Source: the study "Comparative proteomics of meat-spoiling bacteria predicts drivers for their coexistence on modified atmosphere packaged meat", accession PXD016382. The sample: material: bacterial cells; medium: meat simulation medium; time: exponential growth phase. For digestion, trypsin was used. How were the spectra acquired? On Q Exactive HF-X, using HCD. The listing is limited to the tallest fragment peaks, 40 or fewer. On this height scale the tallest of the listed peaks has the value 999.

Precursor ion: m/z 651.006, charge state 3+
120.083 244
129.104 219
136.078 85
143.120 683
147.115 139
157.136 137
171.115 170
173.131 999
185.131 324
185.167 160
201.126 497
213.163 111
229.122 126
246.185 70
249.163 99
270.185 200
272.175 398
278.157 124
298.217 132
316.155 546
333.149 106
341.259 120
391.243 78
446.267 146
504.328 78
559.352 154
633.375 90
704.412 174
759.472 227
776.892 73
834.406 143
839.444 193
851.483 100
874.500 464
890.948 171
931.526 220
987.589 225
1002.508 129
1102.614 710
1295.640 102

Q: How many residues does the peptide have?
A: The peptide is 17 residues long.

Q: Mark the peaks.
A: y1 at 147.115; y2 at 278.157; y3 at 391.243; y4 at 504.328; y5 at 633.375; y6 at 704.412; y7 at 851.483; y11 at 1295.640; y13^2+ at 776.892; y14^2+ at 834.406; y15^2+ at 890.948; b2 at 171.115; y1-H2O at 129.104; a2 at 143.120; imm. F at 120.083

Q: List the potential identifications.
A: GIIDEKAEDEFAELLMK
Match confidence: 0.99
Runners-up: none in contention